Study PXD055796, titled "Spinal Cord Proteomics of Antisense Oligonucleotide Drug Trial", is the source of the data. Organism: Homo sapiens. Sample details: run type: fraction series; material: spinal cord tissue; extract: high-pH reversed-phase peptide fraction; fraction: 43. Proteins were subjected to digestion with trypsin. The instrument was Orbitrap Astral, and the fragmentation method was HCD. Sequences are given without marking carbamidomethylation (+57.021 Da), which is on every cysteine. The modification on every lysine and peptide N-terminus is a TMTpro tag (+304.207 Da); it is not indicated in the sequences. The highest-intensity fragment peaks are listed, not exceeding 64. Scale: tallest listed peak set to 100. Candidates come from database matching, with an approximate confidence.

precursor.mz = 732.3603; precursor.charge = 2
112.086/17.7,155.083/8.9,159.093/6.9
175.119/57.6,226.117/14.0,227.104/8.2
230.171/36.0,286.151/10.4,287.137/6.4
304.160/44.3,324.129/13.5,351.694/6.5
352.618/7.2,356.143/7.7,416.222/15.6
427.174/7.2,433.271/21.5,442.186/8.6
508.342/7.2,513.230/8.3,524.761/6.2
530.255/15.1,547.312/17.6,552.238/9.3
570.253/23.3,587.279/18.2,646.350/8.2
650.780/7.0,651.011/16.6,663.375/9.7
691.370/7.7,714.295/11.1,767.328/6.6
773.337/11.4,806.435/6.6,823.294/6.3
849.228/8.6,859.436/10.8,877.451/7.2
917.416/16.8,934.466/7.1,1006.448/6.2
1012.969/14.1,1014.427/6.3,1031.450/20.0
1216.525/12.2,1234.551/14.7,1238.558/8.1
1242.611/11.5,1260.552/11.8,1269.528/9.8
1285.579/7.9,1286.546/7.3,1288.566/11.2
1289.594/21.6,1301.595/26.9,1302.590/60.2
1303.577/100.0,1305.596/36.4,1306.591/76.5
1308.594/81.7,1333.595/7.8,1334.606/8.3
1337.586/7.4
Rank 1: QNGSWGPEER, almost certain
PTMs: only the fixed ones; Elemental formula: C56[13C]7H95N17[15N]2O21; Mass error: -4.4 ppm; Intensity explained: 33%; Measured neutral mass: 1462.706 Da; Stretches of unproven order: G3-S4, P7-E8
Explained peaks: [(112.09, "imm(R-NH3)"), (159.09, "imm(W)"), (175.12, "y1"), (286.15, "y2-H2O"), (287.14, "y2-NH3"), (304.16, "y2"), (356.14, "internal-PEE"), (433.27, "b1"), (513.23, "y4-NH3"), (530.26, "y4"), (547.31, "b2"), (570.25, "y5-NH3"), (587.28, "y5"), (663.38, "a4"), (691.37, "b4"), (859.44, "b5-H2O"), (877.45, "b5"), (917.42, "y8"), (934.47, "b6"), (1014.43, "y9-NH3"), (1031.45, "y9"), (1289.59, "b9")]